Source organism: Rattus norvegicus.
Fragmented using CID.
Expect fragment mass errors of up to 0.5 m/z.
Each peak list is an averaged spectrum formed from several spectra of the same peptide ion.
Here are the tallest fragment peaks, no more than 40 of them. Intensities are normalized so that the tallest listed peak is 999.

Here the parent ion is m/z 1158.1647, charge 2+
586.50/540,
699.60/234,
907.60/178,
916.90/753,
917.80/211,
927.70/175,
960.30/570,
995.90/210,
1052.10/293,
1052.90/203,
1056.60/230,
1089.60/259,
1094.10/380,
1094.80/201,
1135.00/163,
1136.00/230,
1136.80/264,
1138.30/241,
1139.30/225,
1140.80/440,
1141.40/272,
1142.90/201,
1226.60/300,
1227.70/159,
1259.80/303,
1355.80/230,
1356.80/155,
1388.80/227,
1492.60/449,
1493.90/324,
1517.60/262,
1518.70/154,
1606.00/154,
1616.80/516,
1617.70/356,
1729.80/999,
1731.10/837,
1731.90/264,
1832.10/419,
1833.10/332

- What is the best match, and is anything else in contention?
  VLLASPELHEAVEEVLPTLKK
Match confidence: secure

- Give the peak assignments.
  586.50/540 y5,
699.60/234 y6,
907.60/178 y16-18^2,
916.90/753 y16^2,
917.80/211 unassigned,
927.70/175 y8,
960.30/570 y17^2 or b9,
995.90/210 y18^2,
1052.10/293 y19^2,
1052.90/203 unassigned,
1056.60/230 y9,
1089.60/259 b10,
1094.10/380 unassigned,
1094.80/201 unassigned,
1135.00/163 unassigned,
1136.00/230 unassigned,
1136.80/264 unassigned,
1138.30/241 unassigned,
1139.30/225 unassigned,
1140.80/440 unassigned,
1141.40/272 unassigned,
1142.90/201 unassigned,
1226.60/300 y11,
1227.70/159 y11 13C,
1259.80/303 b12,
1355.80/230 y12,
1356.80/155 y12 13C,
1388.80/227 b13,
1492.60/449 y13,
1493.90/324 unassigned,
1517.60/262 b14,
1518.70/154 b14 13C,
1606.00/154 y14,
1616.80/516 b15,
1617.70/356 b15 13C,
1729.80/999 b16,
1731.10/837 unassigned,
1731.90/264 unassigned,
1832.10/419 y16,
1833.10/332 y16 13C